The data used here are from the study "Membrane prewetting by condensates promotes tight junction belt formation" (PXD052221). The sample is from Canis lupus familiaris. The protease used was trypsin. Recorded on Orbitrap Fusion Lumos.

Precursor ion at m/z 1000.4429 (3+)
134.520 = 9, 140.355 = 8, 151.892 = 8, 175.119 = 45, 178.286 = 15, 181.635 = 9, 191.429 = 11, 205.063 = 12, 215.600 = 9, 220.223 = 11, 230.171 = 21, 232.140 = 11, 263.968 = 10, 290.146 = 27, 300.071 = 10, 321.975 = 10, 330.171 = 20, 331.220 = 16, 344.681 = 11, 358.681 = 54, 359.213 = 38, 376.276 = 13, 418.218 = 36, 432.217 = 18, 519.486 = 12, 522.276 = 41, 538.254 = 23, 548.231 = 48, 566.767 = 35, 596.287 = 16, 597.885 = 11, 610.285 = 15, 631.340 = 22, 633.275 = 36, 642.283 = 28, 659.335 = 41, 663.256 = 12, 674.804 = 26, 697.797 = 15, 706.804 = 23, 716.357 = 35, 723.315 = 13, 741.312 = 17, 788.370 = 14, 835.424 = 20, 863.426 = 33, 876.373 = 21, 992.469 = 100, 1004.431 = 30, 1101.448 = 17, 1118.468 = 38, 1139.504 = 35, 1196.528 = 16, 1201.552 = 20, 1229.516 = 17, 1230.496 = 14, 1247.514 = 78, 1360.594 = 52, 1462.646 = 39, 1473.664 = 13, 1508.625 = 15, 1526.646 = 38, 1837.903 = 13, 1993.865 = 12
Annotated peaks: 992.469 [b6+], 1247.514 [y11+], 358.681 [b4++], 1360.594 [y12+], 548.231 [y4+], 175.119 [y1+], 522.276 [b2+], 659.335 [b3+], 1462.646 [b11-CH4SO+], 1118.468 [y10+], 359.213 [b1+], 1526.646 [b11+], 633.275 [b9-H2O++], 1139.504 [b7+], 716.357 [b4+], 863.426 [b5+], 1004.431 [y9+], 642.283 [b9++], 290.146 [y2+], 706.804 [b10++], 631.340 [a3+], 876.373 [y7+], 230.171 [intact tag], 330.171 [b3++], 432.217 [b5++], 1101.448 [y10-NH3+], 331.220 [a1+], 1196.528 [b8+], 697.797 [b10-H2O++], 1508.625 [b11-H2O+], 1230.496 [y11-NH3+], 663.256 [y5+], 205.063 [internal M(ox)G]
Suggested sequence: (tmt)-EYHGFEM(ox)GSENLIENGANVDEEDR, probability 99%
PTMs: a TMT 6/10/11-plex tag on the N-terminus and oxidation on M7 | Chemical formula: C122[13C]4H188N33[15N]O49S | Monoisotopic mass: 2998.3090 Da | Precursor error: -0.7 ppm | Cleavages seen: 20 of 23